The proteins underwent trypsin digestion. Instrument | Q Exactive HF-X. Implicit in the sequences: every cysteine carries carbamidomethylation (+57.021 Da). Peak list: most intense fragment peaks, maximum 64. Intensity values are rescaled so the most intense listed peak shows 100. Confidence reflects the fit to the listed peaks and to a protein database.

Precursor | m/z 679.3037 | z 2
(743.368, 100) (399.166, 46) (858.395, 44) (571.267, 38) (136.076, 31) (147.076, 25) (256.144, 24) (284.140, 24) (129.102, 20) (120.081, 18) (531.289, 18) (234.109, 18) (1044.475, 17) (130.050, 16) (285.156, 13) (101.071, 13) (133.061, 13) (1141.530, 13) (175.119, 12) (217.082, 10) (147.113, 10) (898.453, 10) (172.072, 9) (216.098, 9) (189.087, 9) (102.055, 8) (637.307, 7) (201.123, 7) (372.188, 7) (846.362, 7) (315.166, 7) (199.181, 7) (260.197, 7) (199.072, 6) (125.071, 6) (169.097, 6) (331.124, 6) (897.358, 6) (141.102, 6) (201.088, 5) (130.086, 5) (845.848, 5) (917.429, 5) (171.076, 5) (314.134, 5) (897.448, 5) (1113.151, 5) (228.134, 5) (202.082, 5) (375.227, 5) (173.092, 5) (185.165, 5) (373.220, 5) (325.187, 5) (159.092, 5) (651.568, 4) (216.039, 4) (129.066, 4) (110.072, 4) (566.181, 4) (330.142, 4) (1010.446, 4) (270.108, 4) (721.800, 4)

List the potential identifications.
TDPWDPDSAPTR
Est. probability: 99%

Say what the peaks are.
Imm-W (159.092), y1 (175.119), a2 (189.087), b2-H2O (199.072), b2 (217.082), b3 (314.134), y7++ (372.188), y3 (373.220), int DPW (399.166), y5 (531.289), y10++ (571.267), y7 (743.368), y8 (858.395), y9 (1044.475), y10 (1141.530)

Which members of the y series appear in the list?
y1, y3, y5, y7, y8, y9 and y10.